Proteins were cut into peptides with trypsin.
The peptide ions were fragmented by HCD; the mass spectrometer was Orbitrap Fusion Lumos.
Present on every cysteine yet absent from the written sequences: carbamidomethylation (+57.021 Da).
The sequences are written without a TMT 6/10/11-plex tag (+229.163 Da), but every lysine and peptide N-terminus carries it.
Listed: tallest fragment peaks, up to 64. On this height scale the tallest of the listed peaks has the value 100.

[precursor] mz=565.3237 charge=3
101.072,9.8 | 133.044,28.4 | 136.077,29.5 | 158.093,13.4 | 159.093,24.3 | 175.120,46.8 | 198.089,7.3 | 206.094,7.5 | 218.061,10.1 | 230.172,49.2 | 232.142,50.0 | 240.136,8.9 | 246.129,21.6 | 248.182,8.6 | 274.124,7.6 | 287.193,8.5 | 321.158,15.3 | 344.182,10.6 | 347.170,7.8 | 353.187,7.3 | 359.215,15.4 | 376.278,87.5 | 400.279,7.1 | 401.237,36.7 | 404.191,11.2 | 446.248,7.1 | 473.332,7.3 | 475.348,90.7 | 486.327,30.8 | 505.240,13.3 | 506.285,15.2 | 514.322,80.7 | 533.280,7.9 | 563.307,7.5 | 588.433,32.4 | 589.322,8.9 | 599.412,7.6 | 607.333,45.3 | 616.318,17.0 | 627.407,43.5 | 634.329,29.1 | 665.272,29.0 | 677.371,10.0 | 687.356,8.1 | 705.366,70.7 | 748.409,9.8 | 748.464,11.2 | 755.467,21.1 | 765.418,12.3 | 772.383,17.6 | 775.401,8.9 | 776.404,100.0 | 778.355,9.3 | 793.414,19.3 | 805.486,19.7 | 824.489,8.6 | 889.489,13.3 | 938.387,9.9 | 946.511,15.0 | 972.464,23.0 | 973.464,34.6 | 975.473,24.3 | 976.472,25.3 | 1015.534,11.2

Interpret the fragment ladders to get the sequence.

Given a precursor m/z of 565.3237 and a charge of 3+, the neutral mass equals 1692.949 Da.

y ions, from the C-terminus, starting at water plus a proton (19.018):
y1 376.278: +357.260 = K(+229.16)
y2 475.348: +99.070 = V
y3 588.433: +113.085 = L/I
y4 748.464: +160.031 = C(+57.02)
y5 805.486: +57.022 = G
From the end of the y ladder to the whole peptide (MH+): 888.47 = an unresolved gap

b series read N-terminus first; origin at a proton (1.007):
b2 446.248: +445.241 = tentatively D + T, or E + S, after taking off the terminal +229.16, order unknown
b3 533.280: +87.032 = S
b4 634.329: +101.049 = T
b5 705.366: +71.037 = A
b6 776.404: +71.038 = A
b7 889.489: +113.085 = L/I
b8 946.511: +57.022 = G

The steps fix {445.241}STAALGCLVK, where a mass stands for residues that they leave open. Any L could be I.

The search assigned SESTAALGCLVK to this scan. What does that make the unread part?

(+229.16)-SE accounts for the 445.241 gap (calc. 445.238).
Calculated mass 1692.949 Da; observed 1692.949 Da.

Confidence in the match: very high
Peak identities: 376.278 [y1] | 475.348 [y2] | 588.433 [y3] | 748.464 [y4] | 805.486 [y5] | 446.248 [b2] | 533.280 [b3] | 634.329 [b4] | 705.366 [b5] | 776.404 [b6] | 889.489 [b7] | 946.511 [b8] | 616.318 [b4-H2O] | 687.356 [b5-H2O] | 677.371 [a5] | 748.409 [a6] | 133.044 [imm. C(cam)] | 230.172 [tag ion]